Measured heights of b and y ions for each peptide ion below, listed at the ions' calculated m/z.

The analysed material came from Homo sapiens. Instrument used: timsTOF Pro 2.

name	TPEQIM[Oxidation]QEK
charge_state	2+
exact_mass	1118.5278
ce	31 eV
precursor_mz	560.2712
peak_mz | Relative intensity | annotation
--- | --- | ---
404.21 | 726 | y3
456.21 | 882 | b4
551.25 | 980 | y4
569.29 | 471 | b5
664.33 | 1000 | y5
792.39 | 510 | y6
921.43 | 196 | y7
$$$$

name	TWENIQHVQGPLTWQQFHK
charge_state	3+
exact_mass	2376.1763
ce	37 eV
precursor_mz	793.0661
peak_mz | Relative intensity | annotation
--- | --- | ---
288.13 | 558 | b2
417.18 | 105 | b3
431.24 | 432 | y3
437.22 | 442 | y6 2+
487.75 | 263 | y7 2+
531.22 | 484 | b4
559.30 | 347 | y4
568.78 | 526 | b9 2+
592.81 | 684 | y9 2+
597.29 | 653 | b10 2+
621.32 | 610 | y10 2+
644.30 | 1000 | b5
685.35 | 568 | y11 2+
687.36 | 253 | y5
702.36 | 537 | b12 2+
734.89 | 642 | y12 2+
752.88 | 253 | b13 2+
772.36 | 442 | b6
803.42 | 631 | y13 2+
845.92 | 116 | b14 2+
867.45 | 558 | y14 2+
873.44 | 221 | y6
909.42 | 558 | b7
909.95 | 116 | b15 2+
974.48 | 105 | y7
981.01 | 442 | y16 2+
1008.49 | 105 | b8
1045.53 | 263 | y17 2+
1047.51 | 568 | b17 2+
1184.62 | 263 | y9
1241.64 | 137 | y10
$$$$

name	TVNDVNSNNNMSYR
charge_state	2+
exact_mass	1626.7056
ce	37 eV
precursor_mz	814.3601
peak_mz | Relative intensity | annotation
--- | --- | ---
315.17 | 1000 | b3
425.21 | 783 | y3
430.19 | 761 | b4
529.26 | 717 | b5
556.25 | 283 | y4
784.34 | 1000 | y6
898.38 | 543 | y7
985.42 | 565 | y8
1313.55 | 239 | y11
1427.60 | 543 | y12
$$$$

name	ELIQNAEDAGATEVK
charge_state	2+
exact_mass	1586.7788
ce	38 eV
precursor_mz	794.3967
peak_mz | Relative intensity | annotation
--- | --- | ---
243.13 | 1000 | b2
356.22 | 857 | b3
375.22 | 937 | y3
476.27 | 746 | y4
484.28 | 714 | b4
547.31 | 492 | y5
598.32 | 730 | b5
604.33 | 730 | y6
669.36 | 190 | b6
675.37 | 175 | y7
790.39 | 952 | y8
798.40 | 206 | b7
919.44 | 190 | y9
990.47 | 381 | y10
1104.52 | 317 | y11
1232.58 | 175 | y12
$$$$

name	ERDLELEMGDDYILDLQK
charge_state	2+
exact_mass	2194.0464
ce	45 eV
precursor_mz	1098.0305
peak_mz | Relative intensity | annotation
--- | --- | ---
388.26 | 1000 | y3
401.18 | 929 | b3
503.28 | 619 | y4
616.37 | 262 | y5
643.30 | 262 | b5
729.45 | 500 | y6
756.39 | 548 | b6
892.51 | 238 | y7
1007.54 | 571 | y8
$$$$

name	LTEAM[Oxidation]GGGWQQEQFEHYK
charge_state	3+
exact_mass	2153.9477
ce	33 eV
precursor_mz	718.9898
peak_mz | Relative intensity | annotation
--- | --- | ---
344.18 | 873 | b3
415.22 | 333 | b4
447.24 | 651 | y3
554.76 | 651 | y8 2+
562.25 | 175 | b5
576.28 | 714 | y4
619.28 | 793 | b6
723.35 | 571 | y5
733.32 | 905 | b8
740.34 | 619 | y11 2+
768.85 | 1000 | y12 2+
797.36 | 428 | y13 2+
851.40 | 492 | y6
870.88 | 825 | y14 2+
906.39 | 460 | y15 2+
970.92 | 968 | y16 2+
980.45 | 746 | y7
1021.44 | 381 | y17 2+
1108.51 | 190 | y8
$$$$

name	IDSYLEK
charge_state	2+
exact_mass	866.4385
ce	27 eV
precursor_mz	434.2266
peak_mz | Relative intensity | annotation
--- | --- | ---
276.16 | 1000 | y2
389.24 | 624 | y3
479.21 | 635 | b4
552.30 | 506 | y4
639.33 | 847 | y5
754.36 | 871 | y6
$$$$